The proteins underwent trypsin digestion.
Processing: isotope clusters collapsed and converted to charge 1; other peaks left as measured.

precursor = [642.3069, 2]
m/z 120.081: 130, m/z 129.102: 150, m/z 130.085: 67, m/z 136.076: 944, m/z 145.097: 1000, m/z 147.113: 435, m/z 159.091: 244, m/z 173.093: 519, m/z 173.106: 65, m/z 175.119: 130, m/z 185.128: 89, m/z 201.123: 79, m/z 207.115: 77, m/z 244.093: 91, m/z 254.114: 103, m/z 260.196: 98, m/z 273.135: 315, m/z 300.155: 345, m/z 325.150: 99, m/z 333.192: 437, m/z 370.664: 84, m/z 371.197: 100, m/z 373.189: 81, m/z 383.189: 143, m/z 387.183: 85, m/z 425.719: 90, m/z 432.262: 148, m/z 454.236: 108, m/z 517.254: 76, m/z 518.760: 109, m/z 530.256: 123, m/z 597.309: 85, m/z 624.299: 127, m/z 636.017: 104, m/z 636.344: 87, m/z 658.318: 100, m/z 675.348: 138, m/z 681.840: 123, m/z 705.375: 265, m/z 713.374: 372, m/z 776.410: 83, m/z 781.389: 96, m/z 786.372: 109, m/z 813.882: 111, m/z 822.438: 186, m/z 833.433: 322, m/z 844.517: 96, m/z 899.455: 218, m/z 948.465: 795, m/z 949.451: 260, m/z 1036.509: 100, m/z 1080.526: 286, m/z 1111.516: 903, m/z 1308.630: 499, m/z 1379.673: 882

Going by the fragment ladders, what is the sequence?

Taking the precursor at m/z 642.3069 with its charge of 2+, we get a neutral mass of 1282.599 Da.

y series, read from the C-terminus, beginning at water plus a proton (19.018):
y1 147.113: +128.095 = K
y2 333.192: +186.079 = W
y3 432.262: +99.070 = V
y5 705.375: +273.113 = perhaps C(+57.02) + L/I, or S + W (order unknown)
y6 833.433: +128.058 = Q
y7 948.465: +115.032 = D
y8 1111.516: +163.051 = Y
From: last y ion; to: whole peptide (MH+); difference: 172.09 = perhaps A + T (order unknown)

Putting the steps together: (172.09 Da)YDQ(273.113 Da)VWK. This is not a full sequence.

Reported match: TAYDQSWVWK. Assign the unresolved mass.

Gap 172.09 -> TA (172.085)
Gap 273.113 -> SW (273.111)
Total: 1282.598 Da calculated, 1282.599 Da from the precursor.

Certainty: 0.99
Peak annotations:
- 129.102: y1-18
- 130.085: y1-17
- 136.076: Y immonium
- 145.097: a2
- 147.113: y1
- 159.091: W immonium
- 173.093: b2
- 244.093: internal DQ
- 333.192: y2
- 373.189: internal SWV
- 432.262: y3
- 705.375: y5
- 833.433: y6
- 948.465: y7
- 1111.516: y8